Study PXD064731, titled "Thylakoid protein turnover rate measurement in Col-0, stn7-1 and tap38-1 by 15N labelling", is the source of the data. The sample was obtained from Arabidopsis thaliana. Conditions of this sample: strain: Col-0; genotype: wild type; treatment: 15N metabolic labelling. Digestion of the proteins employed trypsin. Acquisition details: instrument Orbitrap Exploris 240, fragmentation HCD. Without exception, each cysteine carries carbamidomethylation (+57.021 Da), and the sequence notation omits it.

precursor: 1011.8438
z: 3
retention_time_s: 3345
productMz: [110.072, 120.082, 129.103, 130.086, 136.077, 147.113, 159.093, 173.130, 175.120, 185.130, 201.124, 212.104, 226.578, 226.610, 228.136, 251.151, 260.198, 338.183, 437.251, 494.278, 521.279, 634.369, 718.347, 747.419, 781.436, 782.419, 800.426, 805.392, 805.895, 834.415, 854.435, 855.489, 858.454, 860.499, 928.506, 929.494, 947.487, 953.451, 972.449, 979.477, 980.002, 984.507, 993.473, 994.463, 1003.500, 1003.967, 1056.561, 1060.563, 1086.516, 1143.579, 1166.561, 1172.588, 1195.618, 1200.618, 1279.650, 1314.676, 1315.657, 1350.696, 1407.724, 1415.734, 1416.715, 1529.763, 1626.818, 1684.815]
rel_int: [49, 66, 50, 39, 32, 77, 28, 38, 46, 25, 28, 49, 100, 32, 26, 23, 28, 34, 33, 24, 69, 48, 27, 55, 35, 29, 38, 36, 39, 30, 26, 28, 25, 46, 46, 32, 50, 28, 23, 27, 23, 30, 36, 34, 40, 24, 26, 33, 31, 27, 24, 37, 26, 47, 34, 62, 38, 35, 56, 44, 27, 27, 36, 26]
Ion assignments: 147.113 is y1 +K, 260.198 is y2 +I, 521.279 is y4 +CT, 634.369 is y5 +I, 781.436 is y6 +F, 928.506 is y7 +F, 1056.561 is y8 +Q, 1143.579 is y9 +S, 1200.618 is y10 +G, 1314.676 is y11 +N, 1415.734 is y12 +T, 1529.763 is y13 +N, 1626.818 is y14 +P, 201.124 is b2 +LS, 338.183 is b3 +H, 437.251 is b4 +V, 494.278 is b5 +G, 747.419 is b8 +PGV, 860.499 is b9 +L, 1279.650 is b13, 1350.696 is b14 +A, 1407.724 is b15 +G, 129.103 is y1-H2O, 130.086 is y1-NH3, 805.392 is y14-NH3++, 173.130 is a2, 212.104 is int PN, 110.072 is imm. H, 120.082 is imm. F, 805.895 is y14-NH3++ 13C
Peptide: LSHVGPGVLSM(ox)ANAGPNTNGSQFFICTIK - confident, 99%
Mods: oxidation on M11; Chemical formula: C132H209N37O41S2; Monoisotopic mass: 3032.4848 Da; Precursor mass error: +8.2 ppm; Explained intensity: 54%; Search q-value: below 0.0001; From protein: Photosynthetic NDH subunit of lumenal location 5, chloroplastic (PNSL5, Q9ASS6); Residues: 179-207; Species: Arabidopsis thaliana; Observed mass: 3032.510 Da; Residues the ladder does not order: L1-S2, P6-V8, S10-N13, C26-T27